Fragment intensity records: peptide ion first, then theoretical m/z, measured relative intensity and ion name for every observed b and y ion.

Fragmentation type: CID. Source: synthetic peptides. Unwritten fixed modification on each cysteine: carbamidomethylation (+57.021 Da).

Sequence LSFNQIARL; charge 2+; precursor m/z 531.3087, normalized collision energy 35
m=201.123 i=11 (b2) | m=288.203 i=40 (y2) | m=300.695 i=2 (y5++) | m=348.192 i=4 (b3) | m=357.716 i=4 (y6++) | m=359.240 i=40 (y3) | m=431.251 i=73 (y7++) | m=462.235 i=11 (b4) |
m=465.761 i=100 (b8++) | m=472.324 i=50 (y4) | m=474.767 i=20 (y8++) | m=590.293 i=11 (b5) | m=600.383 i=22 (y5) | m=703.377 i=12 (b6) | m=714.426 i=37 (y6) | m=774.414 i=11 (b7) |
m=861.494 i=37 (y7) | m=930.516 i=5 (b8) | m=948.526 i=15 (y8)

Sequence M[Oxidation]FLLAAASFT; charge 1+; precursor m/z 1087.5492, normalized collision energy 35
m=408.195 i=4 (b3) | m=521.279 i=3 (b4) | m=567.277 i=3 (y6) | m=592.316 i=10 (b5) | m=663.353 i=26 (b6) | m=680.361 i=3 (y7) | m=734.391 i=51 (b7) | m=793.445 i=11 (y8) |
m=821.423 i=43 (b8) | m=940.514 i=8 (y9) | m=968.491 i=100 (b9)

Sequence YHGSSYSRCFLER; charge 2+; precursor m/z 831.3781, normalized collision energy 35
m=301.130 i=93 (b2) | m=304.162 i=11 (y2) | m=358.151 i=15 (b3) | m=417.246 i=12 (y3) | m=440.727 i=7 (y6++) | m=445.183 i=13 (b4) | m=469.709 i=3 (b8++) | m=532.215 i=9 (b5) |
m=549.725 i=4 (b9++) | m=564.314 i=17 (y4) | m=565.774 i=8 (y8++) | m=609.290 i=13 (y9++) | m=623.259 i=8 (b10++) | m=652.806 i=8 (y10++) | m=679.801 i=9 (b11++) | m=681.317 i=63 (y11++) |
m=695.278 i=9 (b6) | m=724.345 i=57 (y5) | m=744.322 i=44 (b12++) | m=749.846 i=13 (y12++) | m=782.310 i=12 (b7) | m=880.446 i=4 (y6) | m=938.411 i=21 (b8) | m=967.478 i=8 (y7) |
m=1098.442 i=11 (b9) | m=1130.541 i=8 (y8) | m=1217.573 i=8 (y9) | m=1245.511 i=15 (b10) | m=1304.605 i=7 (y10) | m=1358.595 i=19 (b11) | m=1361.627 i=8 (y11) | m=1487.637 i=100 (b12)

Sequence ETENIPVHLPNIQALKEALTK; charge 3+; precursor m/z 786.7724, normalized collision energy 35
m=432.282 i=1 (y4) | m=474.183 i=2 (b4) | m=557.845 i=1 (y10++) | m=561.324 i=2 (y5) | m=587.267 i=5 (b5) | m=663.393 i=3 (y12++) | m=689.419 i=3 (y6) | m=719.935 i=5 (y13++) |
m=743.388 i=3 (b13++) | m=802.503 i=2 (y7) | m=837.999 i=2 (y15++) | m=873.540 i=4 (y8) | m=886.525 i=100 (y16++) | m=899.497 i=2 (b16++) | m=943.067 i=4 (y17++) | m=964.018 i=1 (b17++) |
m=1000.089 i=7 (y18++) | m=1001.599 i=5 (y9) | m=1033.531 i=1 (b9) | m=1056.078 i=3 (b19++) | m=1064.610 i=2 (y19++) | m=1106.602 i=3 (b20++) | m=1325.779 i=5 (y12)

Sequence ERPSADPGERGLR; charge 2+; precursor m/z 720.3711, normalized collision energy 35
m=286.151 i=2 (b2) | m=345.224 i=1 (y3) | m=392.725 i=1 (y7++) | m=470.236 i=2 (b4) | m=501.326 i=3 (y4) | m=633.315 i=3 (b12++) | m=656.300 i=100 (b6) | m=784.442 i=81 (y7) |
m=939.417 i=2 (b9) | m=1154.591 i=3 (y11)

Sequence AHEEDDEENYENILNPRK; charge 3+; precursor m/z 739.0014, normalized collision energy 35
m=209.103 i=2 (b2) | m=338.146 i=6 (b3) | m=400.267 i=10 (y3) | m=427.764 i=2 (y7++) | m=467.188 i=2 (b4) | m=514.310 i=11 (y4) | m=573.817 i=4 (y9++) | m=582.215 i=4 (b5) |
m=616.721 i=2 (b10++) | m=627.394 i=15 (y5) | m=630.838 i=4 (y10++) | m=681.242 i=4 (b11++) | m=695.360 i=5 (y11++) | m=697.242 i=4 (b6) | m=759.881 i=12 (y12++) | m=794.805 i=8 (b13++) |
m=817.394 i=10 (y13++) | m=826.285 i=4 (b7) | m=854.521 i=7 (y7) | m=874.908 i=12 (y14++) | m=939.429 i=31 (y15++) | m=955.328 i=4 (b8) | m=983.563 i=5 (y8) | m=1003.951 i=100 (y16++) |
m=1034.946 i=2 (b17++) | m=1069.370 i=5 (b9) | m=1072.480 i=1 (y17++) | m=1146.627 i=1 (y9) | m=1232.434 i=2 (b10) | m=1361.476 i=2 (b11) | m=1475.519 i=2 (b12)

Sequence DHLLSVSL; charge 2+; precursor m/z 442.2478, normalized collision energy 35
m=132.102 i=16 (y1) | m=219.134 i=97 (y2) | m=253.093 i=1 (b2) | m=318.202 i=7 (y3) | m=333.184 i=1 (b6++) | m=366.177 i=1 (b3) | m=376.701 i=22 (b7++) | m=405.234 i=18 (y4) |
m=479.261 i=27 (b4) | m=518.318 i=1 (y5) | m=566.293 i=11 (b5) | m=631.403 i=2 (y6) | m=665.362 i=82 (b6) | m=752.394 i=100 (b7)